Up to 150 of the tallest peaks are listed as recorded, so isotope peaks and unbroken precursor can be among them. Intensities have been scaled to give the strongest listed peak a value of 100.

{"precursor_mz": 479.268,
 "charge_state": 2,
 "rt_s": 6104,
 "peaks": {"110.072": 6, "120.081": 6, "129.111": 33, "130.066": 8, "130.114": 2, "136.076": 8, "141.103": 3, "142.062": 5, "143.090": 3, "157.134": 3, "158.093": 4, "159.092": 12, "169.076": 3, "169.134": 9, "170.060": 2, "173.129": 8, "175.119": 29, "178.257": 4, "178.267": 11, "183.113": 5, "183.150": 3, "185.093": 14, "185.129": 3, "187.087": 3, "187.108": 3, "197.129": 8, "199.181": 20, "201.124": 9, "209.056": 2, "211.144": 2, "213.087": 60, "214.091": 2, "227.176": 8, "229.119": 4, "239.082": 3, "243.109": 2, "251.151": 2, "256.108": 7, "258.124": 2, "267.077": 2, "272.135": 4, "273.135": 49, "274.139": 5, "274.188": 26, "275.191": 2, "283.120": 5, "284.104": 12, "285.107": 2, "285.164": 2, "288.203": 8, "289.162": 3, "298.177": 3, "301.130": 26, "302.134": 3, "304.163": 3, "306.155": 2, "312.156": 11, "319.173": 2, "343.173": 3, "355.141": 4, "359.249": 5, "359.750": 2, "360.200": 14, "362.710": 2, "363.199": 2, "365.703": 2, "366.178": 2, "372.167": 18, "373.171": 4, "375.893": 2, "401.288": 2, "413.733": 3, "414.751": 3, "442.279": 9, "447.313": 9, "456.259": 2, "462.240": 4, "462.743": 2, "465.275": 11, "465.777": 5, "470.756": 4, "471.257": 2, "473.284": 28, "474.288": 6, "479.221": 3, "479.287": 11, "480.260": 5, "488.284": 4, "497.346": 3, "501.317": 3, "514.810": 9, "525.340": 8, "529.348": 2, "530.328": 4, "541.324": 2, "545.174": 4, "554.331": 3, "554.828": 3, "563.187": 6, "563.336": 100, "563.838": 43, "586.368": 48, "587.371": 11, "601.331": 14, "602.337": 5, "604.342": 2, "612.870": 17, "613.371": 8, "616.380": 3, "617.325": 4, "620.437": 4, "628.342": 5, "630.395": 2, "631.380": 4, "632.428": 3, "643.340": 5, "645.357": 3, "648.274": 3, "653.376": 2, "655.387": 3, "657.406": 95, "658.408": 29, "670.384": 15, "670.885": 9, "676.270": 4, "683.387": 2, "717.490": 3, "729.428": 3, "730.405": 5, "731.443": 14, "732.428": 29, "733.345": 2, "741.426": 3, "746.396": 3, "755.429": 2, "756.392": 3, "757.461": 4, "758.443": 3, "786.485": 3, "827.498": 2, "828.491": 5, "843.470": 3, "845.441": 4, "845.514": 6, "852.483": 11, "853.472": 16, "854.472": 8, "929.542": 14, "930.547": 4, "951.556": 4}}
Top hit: NWALLANR, 99%
Molecular formula: C43H68N14O11; Calculated monoisotopic mass: 956.5192 Da; Matched intensity: 32%; Cleavages seen: 6 of 7; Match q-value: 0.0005; Protein: Probable sarcosine oxidase protein (RHE_CH02857, Q2K6B1); Residues whose order the peaks leave open: N1-W2
Peak identities: 158.093: y1-NH3+, 159.092: imm. W, 175.119: y1+, 272.135: y2-NH3+, 273.135: a2+, 274.139: a2+ isotope, 283.120: b2-H2O+, 284.104: b2-NH3+, 285.107: b2-NH3+ isotope, 289.162: y2+, 301.130: b2+, 302.134: b2+ isotope, 343.173: y3-NH3+, 355.141: b3-NH3+, 360.200: y3+, 372.167: b3+, 373.171: b3+ isotope, 413.733: y7-NH3++, 456.259: y4-NH3+, 470.756: prec-NH3++, 471.257: prec-NH3++ isotope, 473.284: y4+, 474.288: y4+ isotope, 586.368: y5+, 587.371: y5+ isotope, 657.406: y6+, 658.408: y6+ isotope

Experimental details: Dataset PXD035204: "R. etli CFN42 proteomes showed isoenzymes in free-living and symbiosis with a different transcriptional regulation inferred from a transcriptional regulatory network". Sampled organism(s): Rhizobium etli CFN 42. Recorded for this sample: strain: CFN42; material: free-living cells; setting: free-living culture; time: 6 h growth; medium: minimal medium with ammonium chloride and succinate. Enzyme: trypsin. Spectra were recorded on LTQ using HCD fragmentation.